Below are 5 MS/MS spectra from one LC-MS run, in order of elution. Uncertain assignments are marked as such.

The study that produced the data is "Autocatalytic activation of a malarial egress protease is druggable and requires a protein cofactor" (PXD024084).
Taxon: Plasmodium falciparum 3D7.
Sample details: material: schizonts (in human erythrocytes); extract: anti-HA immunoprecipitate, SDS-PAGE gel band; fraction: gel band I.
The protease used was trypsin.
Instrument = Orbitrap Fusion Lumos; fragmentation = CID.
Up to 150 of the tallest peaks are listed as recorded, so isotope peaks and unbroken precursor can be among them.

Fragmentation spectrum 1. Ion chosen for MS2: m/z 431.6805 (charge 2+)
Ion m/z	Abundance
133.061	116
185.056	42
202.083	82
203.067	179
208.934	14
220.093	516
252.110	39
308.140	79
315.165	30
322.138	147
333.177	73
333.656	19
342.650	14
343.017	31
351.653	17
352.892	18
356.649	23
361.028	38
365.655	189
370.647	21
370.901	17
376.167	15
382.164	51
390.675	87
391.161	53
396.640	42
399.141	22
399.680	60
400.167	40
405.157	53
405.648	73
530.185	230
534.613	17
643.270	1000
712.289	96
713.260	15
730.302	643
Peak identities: y1 +N 133.061 | y2 +S 220.093 | y3 +L 333.177 | b2 +NH 252.110 | b3 +M[Oxidation] 399.141 | b4 +M 530.185 | b5 +L 643.270 | b5++ 322.138 | b6 +S 730.302 | b6++ 365.655 | y2-H2O 202.083 | y2-NH3 203.067 | y3-H2O 315.165 | b6-H2O 712.289 | b6-H2O++ 356.649 | parent-CH4SO++ 399.680
Ranked matches: {"NHM[Oxidation]MLSN": "fairly confident, 90%", "NHMM[Oxidation]LSN": "doubtful, 5%"}
Error: -1.0 ppm
Organism: Plasmodium falciparum
Precursor neutral mass: 861.346 Da

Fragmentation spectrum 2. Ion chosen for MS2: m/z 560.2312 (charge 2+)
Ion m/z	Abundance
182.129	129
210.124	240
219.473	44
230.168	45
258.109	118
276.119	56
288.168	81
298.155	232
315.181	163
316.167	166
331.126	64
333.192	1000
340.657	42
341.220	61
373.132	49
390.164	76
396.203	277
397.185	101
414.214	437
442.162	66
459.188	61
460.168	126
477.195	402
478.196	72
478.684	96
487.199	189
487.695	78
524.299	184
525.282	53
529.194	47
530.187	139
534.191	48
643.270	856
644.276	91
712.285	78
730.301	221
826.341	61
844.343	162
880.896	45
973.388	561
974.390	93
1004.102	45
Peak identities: y2 +EQ 276.119 | y3 +N 390.164 | y4 +S 477.195 | b4 530.187 | b5 +L 643.270 | b6 +S 730.301 | b7 +N 844.343 | b8 +E 973.388 | b8++ 487.199 | y2-H2O 258.109 | y3-NH3 373.132 | y4-H2O 459.188 | y4-NH3 460.168 | b6-H2O 712.285 | b7-H2O 826.341 | b8-NH3++ 478.684 | SNE internal 331.126 | y4 isotope 478.196 | b5 isotope 644.276 | b8 isotope 974.390
Ranked matches: {"NHM[Oxidation]MLSNEQ": "leaning, 75%", "NHMM[Oxidation]LSNEQ": "doubtful, 25%"}
Organism: Plasmodium falciparum
Precursor neutral mass: 1118.448 Da

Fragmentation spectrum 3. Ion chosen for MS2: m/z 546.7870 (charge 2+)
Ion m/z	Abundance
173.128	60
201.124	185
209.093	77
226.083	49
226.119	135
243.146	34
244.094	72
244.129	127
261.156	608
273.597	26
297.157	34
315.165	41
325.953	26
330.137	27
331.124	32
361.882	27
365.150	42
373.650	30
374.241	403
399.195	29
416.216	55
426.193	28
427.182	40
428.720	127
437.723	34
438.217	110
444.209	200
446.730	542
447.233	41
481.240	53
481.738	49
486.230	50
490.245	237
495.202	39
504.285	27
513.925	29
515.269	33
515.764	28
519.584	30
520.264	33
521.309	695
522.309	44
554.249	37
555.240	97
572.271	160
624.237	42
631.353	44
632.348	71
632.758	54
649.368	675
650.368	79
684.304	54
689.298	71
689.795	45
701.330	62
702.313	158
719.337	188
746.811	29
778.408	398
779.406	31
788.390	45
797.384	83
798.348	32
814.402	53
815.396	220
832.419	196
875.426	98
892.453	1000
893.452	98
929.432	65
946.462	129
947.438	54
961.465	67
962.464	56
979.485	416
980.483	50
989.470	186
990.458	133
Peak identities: y2 +NK 261.156 | y3 +I 374.241 | y4 +F 521.309 | y5 +Q 649.368 | y6 +E 778.408 | y7 +N 892.453 | y7++ 446.730 | y8 +S 979.485 | y8++ 490.245 | b2 +LS 201.124 | b3 +N 315.165 | b4 +E 444.209 | b5 +Q 572.271 | b6 +F 719.337 | b7 +I 832.419 | b8 +N 946.462 | y2-H2O 243.146 | y2-NH3 244.129 | y4-NH3 504.285 | y7-NH3 875.426 | y7-H2O++ 437.723 | y7-NH3++ 438.217 | y8-H2O++ 481.240 | b3-H2O 297.157 | b4-NH3 427.182 | b5-NH3 555.240 | b6-H2O 701.330 | b6-NH3 702.313 | b7-NH3 815.396 | b8-NH3 929.432 | a2 173.128 | a4 416.216 | NE-H2O internal 226.083 | NE internal 244.094 | SNE internal 331.124 | y7++ isotope 447.233 | y8-H2O++ isotope 481.738 | y4 isotope 522.309 | y5 isotope 650.368 | y6 isotope 779.406 | y7 isotope 893.452 | y8 isotope 980.483
Ranked matches: {"LSNEQFINK": "confident, 99%"}
Error: -1.5 ppm
Organism: Plasmodium falciparum
Precursor neutral mass: 1091.559 Da

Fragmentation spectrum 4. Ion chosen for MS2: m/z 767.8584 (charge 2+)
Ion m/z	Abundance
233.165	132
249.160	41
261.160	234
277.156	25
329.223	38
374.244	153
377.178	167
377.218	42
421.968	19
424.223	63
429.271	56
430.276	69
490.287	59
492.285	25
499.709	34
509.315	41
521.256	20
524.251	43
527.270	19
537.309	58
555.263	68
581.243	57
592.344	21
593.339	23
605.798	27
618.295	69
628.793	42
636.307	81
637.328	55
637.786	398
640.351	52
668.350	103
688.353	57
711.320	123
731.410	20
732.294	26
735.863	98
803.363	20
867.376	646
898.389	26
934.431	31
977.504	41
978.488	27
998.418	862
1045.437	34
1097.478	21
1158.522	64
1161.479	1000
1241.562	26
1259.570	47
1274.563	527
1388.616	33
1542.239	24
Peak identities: y4 490.287 | y5 +M[Oxidation] 637.328 | y7 +DD 867.376 | y8 +M 998.418 | y8++ 499.709 | y9 +Y 1161.479 | y9++ 581.243 | y10 +I 1274.563 | y10++ 637.786 | y11++ +F 711.320 | b2 +IF 261.160 | b3 +I 374.244 | b4 +Y 537.309 | b5 +M 668.350 | b8 +DDM[Oxidation] 1045.437 | b9 +L 1158.522 | b10 +T 1259.570 | b11 +E 1388.616 | y6-CH4SO 688.353 | y9-CH4SO 1097.478 | b10-H2O 1241.562 | a2 233.165 | a4 509.315 | a5 640.351 | parent-CH4SO++ 735.863 | IY-CO internal 249.160 | IY internal 277.156 | FIY internal 424.223 | FIYM internal 555.263
Ranked matches: {"IFIYMDDM[Oxidation]LTEK": "confident, 99%"}
Error: -4.7 ppm
Organism: Plasmodium falciparum
Precursor neutral mass: 1533.702 Da

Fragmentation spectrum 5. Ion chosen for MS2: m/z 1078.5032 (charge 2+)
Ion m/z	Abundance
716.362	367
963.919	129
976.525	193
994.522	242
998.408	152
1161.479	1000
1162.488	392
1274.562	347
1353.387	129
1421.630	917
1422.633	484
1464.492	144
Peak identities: y8 998.408 | y9 +Y 1161.479 | y10 +I 1274.562 | y11 +F 1421.630 | b8 994.522 | b6-H2O 716.362 | y9 isotope 1162.488 | y11 isotope 1422.633
Ranked matches: {"DIYQTIFIYMDDM[Oxidation]LTEK at M+1": "tentative, 45%", "DIYQTIFIYM[Oxidation]DDMLTEK at M+1": "tentative, 45%"}
Organism: Plasmodium falciparum
Precursor neutral mass: 2154.992 Da (M+1 peak)